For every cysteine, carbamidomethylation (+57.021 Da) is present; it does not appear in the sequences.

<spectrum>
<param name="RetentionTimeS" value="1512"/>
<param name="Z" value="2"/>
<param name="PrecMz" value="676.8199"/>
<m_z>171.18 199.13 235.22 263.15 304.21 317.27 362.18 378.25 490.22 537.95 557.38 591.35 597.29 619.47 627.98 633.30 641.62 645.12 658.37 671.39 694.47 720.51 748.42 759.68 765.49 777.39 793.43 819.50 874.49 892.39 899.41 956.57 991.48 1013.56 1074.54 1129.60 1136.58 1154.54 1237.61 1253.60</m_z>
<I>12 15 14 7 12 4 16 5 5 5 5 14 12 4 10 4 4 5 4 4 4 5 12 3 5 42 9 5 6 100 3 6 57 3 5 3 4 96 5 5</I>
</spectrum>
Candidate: VVYVDGETADER, 99%
Modifications: none; Formula: C57H89N15O23; Calculated monoisotopic mass: 1351.6256 Da; Precursor mass error: -0.2 ppm; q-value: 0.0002; Measured neutral mass: 1351.625 Da
Fragment matches:
  304.21 y2
  490.22 y4
  591.35 y5
  777.39 y7
  892.39 y8
  991.48 y9
  1154.54 y10
  1253.60 y11
  199.13 b2
  362.18 b3
  633.30 b6
  874.49 y8-H2O
  1136.58 y10-H2O
  171.18 a2

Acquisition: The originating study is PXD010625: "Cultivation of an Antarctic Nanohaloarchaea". Sample details: run type: fraction series; organism: Candidatus Nanohaloarchaeum antarcticus with Halorubrum lacusprofundi (enrichment co-culture); material: cells (whole cell protein extract); extract: SDS-PAGE gel slice, in-gel trypsin digest; fraction: gel slice 95-175 kDa. The proteins had been digested by trypsin. Mass spectrometer used: Orbitrap Fusion Lumos. Fragment masses are of low resolution, good to about 0.5 m/z.